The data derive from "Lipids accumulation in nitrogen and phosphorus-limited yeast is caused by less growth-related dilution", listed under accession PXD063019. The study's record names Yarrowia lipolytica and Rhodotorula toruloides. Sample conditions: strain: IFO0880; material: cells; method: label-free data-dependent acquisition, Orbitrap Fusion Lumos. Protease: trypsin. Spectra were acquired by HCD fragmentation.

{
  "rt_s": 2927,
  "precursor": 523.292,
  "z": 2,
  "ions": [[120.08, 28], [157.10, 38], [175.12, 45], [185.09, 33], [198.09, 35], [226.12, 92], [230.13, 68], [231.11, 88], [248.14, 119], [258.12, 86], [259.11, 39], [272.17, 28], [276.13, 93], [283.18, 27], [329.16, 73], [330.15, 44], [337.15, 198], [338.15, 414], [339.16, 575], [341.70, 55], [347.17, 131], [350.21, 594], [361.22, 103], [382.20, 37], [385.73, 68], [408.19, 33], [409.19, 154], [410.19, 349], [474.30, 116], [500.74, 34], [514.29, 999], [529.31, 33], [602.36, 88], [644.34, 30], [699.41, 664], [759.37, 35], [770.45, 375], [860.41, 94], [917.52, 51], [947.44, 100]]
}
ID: QFAPQLSVR (confidence 0.99)
Mods: none | Elemental formula: C47H76N14O13 | Calculated mass: 1044.5716 Da | Matched intensity: 62% | Bonds covered: 7 of 8 | Precursor neutral mass: 1044.569 Da | Stretches of unproven order: S7-V8
Peaks accounted for: 175.12: y1; 361.22: y3; 474.30: y4; 602.36: y5; 699.41: y6; 350.21: y6++; 770.45: y7; 385.73: y7++; 917.52: y8; 276.13: b2; 347.17: b3; 341.70: y6-NH3++; 258.12: b2-H2O; 259.11: b2-NH3; 329.16: b3-H2O; 330.15: b3-NH3; 248.14: a2; 514.29: parent-H2O++; 226.12: int PQ; 120.08: immonium F